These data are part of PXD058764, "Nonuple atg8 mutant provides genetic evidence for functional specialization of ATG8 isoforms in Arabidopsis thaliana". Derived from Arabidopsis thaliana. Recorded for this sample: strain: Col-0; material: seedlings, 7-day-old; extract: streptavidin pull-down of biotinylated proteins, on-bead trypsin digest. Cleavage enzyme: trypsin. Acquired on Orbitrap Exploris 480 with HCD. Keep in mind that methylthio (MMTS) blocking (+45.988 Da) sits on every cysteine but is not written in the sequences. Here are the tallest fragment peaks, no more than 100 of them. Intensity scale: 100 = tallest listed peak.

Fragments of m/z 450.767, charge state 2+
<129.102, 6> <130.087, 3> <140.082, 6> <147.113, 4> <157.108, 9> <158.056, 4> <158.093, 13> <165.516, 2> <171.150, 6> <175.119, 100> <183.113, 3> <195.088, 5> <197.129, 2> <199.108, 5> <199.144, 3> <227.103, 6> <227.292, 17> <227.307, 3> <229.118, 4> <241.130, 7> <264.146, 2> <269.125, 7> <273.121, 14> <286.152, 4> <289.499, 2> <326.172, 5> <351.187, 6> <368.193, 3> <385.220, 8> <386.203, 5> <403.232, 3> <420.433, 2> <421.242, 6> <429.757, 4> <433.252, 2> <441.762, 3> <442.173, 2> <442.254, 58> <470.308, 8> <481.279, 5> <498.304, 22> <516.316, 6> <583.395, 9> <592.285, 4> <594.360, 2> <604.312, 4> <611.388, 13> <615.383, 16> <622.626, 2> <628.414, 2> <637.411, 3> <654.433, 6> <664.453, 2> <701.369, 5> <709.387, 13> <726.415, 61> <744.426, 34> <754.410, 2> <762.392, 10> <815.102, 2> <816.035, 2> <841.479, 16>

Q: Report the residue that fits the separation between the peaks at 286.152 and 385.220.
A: The distance between the peaks is 99.068, which fits the residue mass of valine (V), 99.068.

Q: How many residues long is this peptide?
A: Its length is 7 residues.

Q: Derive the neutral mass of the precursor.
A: 899.519 Da = 2 × (m/z − 1.00728).

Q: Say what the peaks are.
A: y1 = 175.119; b6 = 726.415; precursor-NH3(2+) = 442.254; y6 = 744.426; b4 = 498.304; y5 = 615.383; y2-NH3 = 273.121; y1-NH3 = 158.093; b5 = 611.388; b6-NH3 = 709.387; a5 = 583.395; y1-H2O = 157.108; b3 = 385.220; a4 = 470.308; b2-NH3 = 269.125; y4 = 516.316; y3-NH3 = 386.203; b4-NH3 = 481.279; internal EV = 229.118; b2 = 286.152; precursor-H2O(2+) = 441.762; y3 = 403.232; b3-NH3 = 368.193; b5-NH3 = 594.360

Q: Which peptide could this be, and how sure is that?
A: {"REVILDR": "near certain"}

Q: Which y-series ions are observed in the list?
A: y1, y3, y4, y5 and y6.

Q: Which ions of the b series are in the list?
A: b2, b3, b4, b5 and b6.